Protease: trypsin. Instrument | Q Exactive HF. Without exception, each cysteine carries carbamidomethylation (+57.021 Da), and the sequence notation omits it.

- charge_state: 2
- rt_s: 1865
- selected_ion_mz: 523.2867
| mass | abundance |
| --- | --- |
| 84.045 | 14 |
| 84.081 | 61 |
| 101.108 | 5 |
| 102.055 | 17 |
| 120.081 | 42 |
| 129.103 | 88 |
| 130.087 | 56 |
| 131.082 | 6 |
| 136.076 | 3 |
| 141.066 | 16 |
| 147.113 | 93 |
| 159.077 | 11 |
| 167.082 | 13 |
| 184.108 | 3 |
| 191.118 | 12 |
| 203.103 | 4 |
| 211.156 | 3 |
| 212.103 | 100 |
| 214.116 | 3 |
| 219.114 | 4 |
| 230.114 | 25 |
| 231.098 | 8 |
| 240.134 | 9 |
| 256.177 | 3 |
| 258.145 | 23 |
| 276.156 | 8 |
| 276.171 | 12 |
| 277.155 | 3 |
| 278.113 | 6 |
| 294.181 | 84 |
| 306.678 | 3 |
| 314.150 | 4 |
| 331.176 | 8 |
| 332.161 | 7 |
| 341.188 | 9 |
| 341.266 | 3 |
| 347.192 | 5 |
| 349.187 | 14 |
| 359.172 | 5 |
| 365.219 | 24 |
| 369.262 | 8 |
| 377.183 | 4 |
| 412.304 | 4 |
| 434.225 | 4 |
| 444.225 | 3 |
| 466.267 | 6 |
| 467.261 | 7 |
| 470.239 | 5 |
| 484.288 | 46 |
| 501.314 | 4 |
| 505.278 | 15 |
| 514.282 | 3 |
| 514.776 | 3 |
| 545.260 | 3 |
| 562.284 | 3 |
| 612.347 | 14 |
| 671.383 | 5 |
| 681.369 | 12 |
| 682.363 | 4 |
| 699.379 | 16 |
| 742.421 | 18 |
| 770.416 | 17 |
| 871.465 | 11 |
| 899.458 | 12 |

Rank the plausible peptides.
1) RVIDQSAEK: very strong, 99%

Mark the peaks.
147.113 [y_1+], 129.103 [y_1-H2O+], 84.081 [Imm-K-NH3], 130.087 [y_1-NH3+], 484.288 [b_4+], 258.145 [y_2-H2O+], 742.421 [a_7+], 770.416 [b_7+], 102.055 [Imm-E], 699.379 [b_6+], 84.045 [Imm-E-H2O], 612.347 [b_5+], 681.369 [b_6-H2O+], 899.458 [b_8+], 871.465 [a_8+], 341.188 [b_6-H2O++], 276.156 [y_2+], 369.262 [b_3+], 467.261 [b_4-NH3+], 671.383 [a_6+], 347.192 [y_3+], 101.108 [Imm-K], 434.225 [y_4+], 514.776 [p-NH3++], 545.260 [y_5-NH3+], 514.282 [p-H2O++], 256.177 [b_2+], 562.284 [y_5+], 341.266 [a_3+], 306.678 [b_5++]

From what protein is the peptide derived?
Small ribosomal subunit protein uS10 (rpsJ, Q931G5), residues 16 to 24.